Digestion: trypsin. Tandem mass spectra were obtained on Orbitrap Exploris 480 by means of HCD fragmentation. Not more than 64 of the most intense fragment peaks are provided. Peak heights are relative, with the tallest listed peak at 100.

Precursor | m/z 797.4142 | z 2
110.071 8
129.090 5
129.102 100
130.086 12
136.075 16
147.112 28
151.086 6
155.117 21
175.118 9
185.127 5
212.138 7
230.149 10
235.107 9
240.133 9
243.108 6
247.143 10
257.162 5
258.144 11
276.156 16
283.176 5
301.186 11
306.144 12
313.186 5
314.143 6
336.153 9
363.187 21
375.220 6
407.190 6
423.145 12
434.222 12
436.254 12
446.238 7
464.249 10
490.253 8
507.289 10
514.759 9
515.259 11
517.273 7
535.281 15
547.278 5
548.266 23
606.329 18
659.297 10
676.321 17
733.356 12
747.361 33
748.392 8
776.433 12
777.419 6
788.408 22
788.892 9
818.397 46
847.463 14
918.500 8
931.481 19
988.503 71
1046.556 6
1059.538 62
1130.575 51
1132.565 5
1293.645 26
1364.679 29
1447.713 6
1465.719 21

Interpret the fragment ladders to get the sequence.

The 2+ precursor ion, m/z 797.4142, has neutral mass 1592.814 Da.

y series, read from the C-terminus, starting from water plus a proton (19.018):
y1 147.112: +128.094 = K
y2 276.156: +129.044 = E
y3 363.187: +87.031 = S
y4 434.222: +71.035 = A
y5 548.266: +114.044 = N
y6 676.321: +128.055 = Q
y7 747.361: +71.040 = A
y8 818.397: +71.036 = A
y9 931.481: +113.084 = L/I
y10 988.503: +57.022 = G
y11 1059.538: +71.035 = A
y12 1130.575: +71.037 = A
y13 1293.645: +163.070 = Y
y14 1364.679: +71.034 = A
y15 1465.719: +101.040 = T
MH+ - last y ion: 128.10 = K

b ladder from the N-terminus, baseline proton = 1.007:
b2 230.149: +229.142 = maybe K + T; order not shown
b3 301.186: +71.037 = A
b4 464.249: +163.063 = Y
b5 535.281: +71.032 = A
b6 606.329: +71.048 = A
b8 776.433: +170.104 = maybe A + V, or G + L/I; order not shown
b9 847.463: +71.030 = A
b10 918.500: +71.037 = A
b11 1046.556: +128.056 = Q
b 1447.713: +401.157 = an unassigned stretch
From the last b ion to the whole peptide (MH+ - H2O): 128.10 = K

Answer: the peptide is KTAYAAGLAAQNASEK, with calculated mass 1592.816 Da. The masses do not tell L from I, so that choice is not read from the ladders.

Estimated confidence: 99%
Peak labels:
mz,ion
147.112,y1
276.156,y2
363.187,y3
434.222,y4
548.266,y5
676.321,y6
747.361,y7
818.397,y8
931.481,y9
988.503,y10
1059.538,y11
1130.575,y12
1293.645,y13
1364.679,y14
1465.719,y15
733.356,y15^2+
230.149,b2
301.186,b3
464.249,b4
535.281,b5
606.329,b6
776.433,b8
847.463,b9
918.500,b10
1046.556,b11
1447.713,b15
129.102,y1-18
130.086,y1-17
258.144,y2-18
659.297,y6-17
212.138,b2-18
283.176,b3-18
446.238,b4-18
517.273,b5-18
436.254,a4
507.289,a5
788.408,parent-18^2+
788.892,parent-17^2+
185.127,LA internal
235.107,AY internal
243.108,QN internal
306.144,AYA internal
313.186,AAGL internal
314.143,AQN internal
336.153,TAY internal
407.190,TAYA internal
136.075,imm. Y